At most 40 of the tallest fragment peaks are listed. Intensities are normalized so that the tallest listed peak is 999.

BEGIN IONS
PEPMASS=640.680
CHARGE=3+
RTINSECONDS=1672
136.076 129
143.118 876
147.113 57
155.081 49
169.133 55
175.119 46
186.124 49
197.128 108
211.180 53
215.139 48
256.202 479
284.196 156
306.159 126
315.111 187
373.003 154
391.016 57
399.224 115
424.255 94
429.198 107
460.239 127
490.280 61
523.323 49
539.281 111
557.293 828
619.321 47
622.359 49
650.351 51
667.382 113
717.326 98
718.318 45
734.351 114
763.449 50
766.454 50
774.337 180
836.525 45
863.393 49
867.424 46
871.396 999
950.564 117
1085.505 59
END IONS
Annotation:
| m/z | ion |
|---|---|
| 147.113 | y(1) |
| 460.239 | y(4) |
| 557.293 | y(5) |
| 717.326 | y(6) |
| 774.337 | y(7) |
| 871.396 | y(8) |
| 284.196 | b(2) |
| 399.224 | b(3) |
| 836.525 | b(7) |
| 950.564 | b(8) |
| 539.281 | y(5)-18 |
| 143.118 | a(1) |
| 256.202 | a(2) |
| 155.081 | int(PG) |
| 169.133 | int(PV-28) |
| 197.128 | int(PV) |
| 315.111 | int(PGC[Carbamidomethyl]) |
| 424.255 | int(PVIN) |
| 523.323 | int(PVINV) |
Best hit: [Carbamidomethyl]-IIDKPVINVPGC[Carbamidomethyl]PPSEK
Confidence: 0.70
Precursor neutral mass: 1919.018 Da

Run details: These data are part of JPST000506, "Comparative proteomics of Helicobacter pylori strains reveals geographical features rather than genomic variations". Experimental condition: organism: Helicobacter pylori. Cleavage enzyme: trypsin.